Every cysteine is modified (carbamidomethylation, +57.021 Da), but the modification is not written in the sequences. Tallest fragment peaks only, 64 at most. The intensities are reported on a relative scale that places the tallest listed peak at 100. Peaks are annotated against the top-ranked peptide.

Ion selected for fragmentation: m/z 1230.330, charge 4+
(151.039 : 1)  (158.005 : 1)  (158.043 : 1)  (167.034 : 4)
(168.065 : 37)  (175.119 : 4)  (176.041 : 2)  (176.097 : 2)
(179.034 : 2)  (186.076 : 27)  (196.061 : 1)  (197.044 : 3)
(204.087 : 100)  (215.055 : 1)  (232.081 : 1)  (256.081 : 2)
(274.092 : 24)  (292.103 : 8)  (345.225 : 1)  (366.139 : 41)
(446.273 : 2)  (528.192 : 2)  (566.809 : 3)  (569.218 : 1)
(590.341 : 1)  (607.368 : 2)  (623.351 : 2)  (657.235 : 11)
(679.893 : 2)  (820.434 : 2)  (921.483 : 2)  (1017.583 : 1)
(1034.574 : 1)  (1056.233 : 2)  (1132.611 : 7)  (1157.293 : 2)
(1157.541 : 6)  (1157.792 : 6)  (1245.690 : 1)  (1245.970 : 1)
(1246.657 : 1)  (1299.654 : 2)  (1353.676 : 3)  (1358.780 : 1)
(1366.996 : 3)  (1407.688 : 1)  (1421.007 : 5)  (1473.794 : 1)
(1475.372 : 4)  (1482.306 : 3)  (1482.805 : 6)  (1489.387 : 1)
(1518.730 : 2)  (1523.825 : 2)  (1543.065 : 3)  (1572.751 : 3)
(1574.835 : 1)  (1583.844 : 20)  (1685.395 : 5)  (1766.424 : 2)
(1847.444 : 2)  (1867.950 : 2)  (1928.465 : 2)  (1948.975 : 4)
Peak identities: HexNAc-2H2O oxonium (168.065); y_1 (175.119); HexNAc-H2O oxonium (186.076); HexNAc oxonium (204.087); NeuAc-H2O oxonium (274.092); NeuAc oxonium (292.103); y_3 (345.225); HexHexNAc oxonium (366.139); y_4 (446.273); Hex2HexNAc oxonium (528.192); b_10 2+ (566.809); b_5-NH3 (590.341); b_5 (607.368); b_11 2+ (623.351); HexHexNAcNeuAc oxonium (657.235); b_12 2+ (679.893); y_7 (820.434); y_8 (921.483); b_9 (1017.583); y_9 (1034.574); Y1 3+ (1056.233); b_10 (1132.611); b_11 (1245.690); b_12 (1358.780); Y0 2+ (1482.306); Y0 2+ iso1 (1482.805); Y1 2+ (1583.844); Y2 2+ (1685.395); Y3 2+ (1766.424); Y4 2+ (1847.444); Y5 2+ (1928.465)
Proposed peptide: LSLHRPALEDLLLGSEAN[Glycan:HexNAc5Hex4NeuAc1]LTCTLTGLR
Certainty: 90%
Close rivals: none
Formula: C203H341N43O94S; Theoretical neutral mass: 4917.2946 Da; Matched intensity: 80%; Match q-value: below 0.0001; Measured neutral mass: 4917.291 Da; Order not shown by the fragments: L1-R5, P6-E9, L13-N18, C21-L23, G25-L26

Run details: Conditions of this sample: material: plasma. Enzyme used for proteolysis: trypsin. The method of fragmentation was HCD.